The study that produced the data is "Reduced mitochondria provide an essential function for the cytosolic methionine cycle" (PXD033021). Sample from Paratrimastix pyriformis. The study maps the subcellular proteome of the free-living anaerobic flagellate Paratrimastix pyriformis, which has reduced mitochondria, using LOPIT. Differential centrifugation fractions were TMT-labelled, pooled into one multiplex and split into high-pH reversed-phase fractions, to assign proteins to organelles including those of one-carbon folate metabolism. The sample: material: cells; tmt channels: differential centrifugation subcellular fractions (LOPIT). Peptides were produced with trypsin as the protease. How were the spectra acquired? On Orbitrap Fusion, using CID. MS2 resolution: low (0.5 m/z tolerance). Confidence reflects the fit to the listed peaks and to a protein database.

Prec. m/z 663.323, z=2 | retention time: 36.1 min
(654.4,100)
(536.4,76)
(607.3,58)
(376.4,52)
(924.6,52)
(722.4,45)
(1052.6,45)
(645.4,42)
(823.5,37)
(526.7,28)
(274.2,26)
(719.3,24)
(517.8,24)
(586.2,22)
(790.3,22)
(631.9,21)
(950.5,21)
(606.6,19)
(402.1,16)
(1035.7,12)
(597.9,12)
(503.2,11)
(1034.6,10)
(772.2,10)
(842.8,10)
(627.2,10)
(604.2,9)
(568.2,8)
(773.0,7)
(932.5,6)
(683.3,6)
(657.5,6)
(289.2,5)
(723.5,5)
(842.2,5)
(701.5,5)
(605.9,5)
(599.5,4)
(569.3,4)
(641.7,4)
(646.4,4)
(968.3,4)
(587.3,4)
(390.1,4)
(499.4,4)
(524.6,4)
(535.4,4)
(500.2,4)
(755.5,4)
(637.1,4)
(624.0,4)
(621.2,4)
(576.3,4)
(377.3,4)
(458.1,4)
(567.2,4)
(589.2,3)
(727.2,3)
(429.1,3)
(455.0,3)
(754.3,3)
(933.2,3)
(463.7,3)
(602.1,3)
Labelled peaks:
  376.4 y1 +K(tmt)
  536.4 y2 +C(cam)
  607.3 y3 +A
  722.4 y4 +D
  823.5 y5 +T
  924.6 y6 +T
  1052.6 y7 +Q
  526.7 y7++
  274.2 b2 +IC(cam)
  402.1 b3 +Q
  503.2 b4 +T
  604.2 b5 +T
  719.3 b6 +D
  790.3 b7 +A
  950.5 b8 +C(cam)
  1034.6 y7-H2O
  517.8 y7-H2O++
  597.9 y8-H2O++
  586.2 b5-H2O
  932.5 b8-H2O
  576.3 a5
  654.4 parent-H2O++
  377.3 y1 13C
  723.5 y4 13C
Possible identities:
#1 IC(cam)QTTDAC(cam)K(tmt) [99%]
Calculated monoisotopic mass: 1324.6318 Da; Intensity explained: 73%; Bonds covered: 7 of 8; Order not shown by the fragments: I1-C2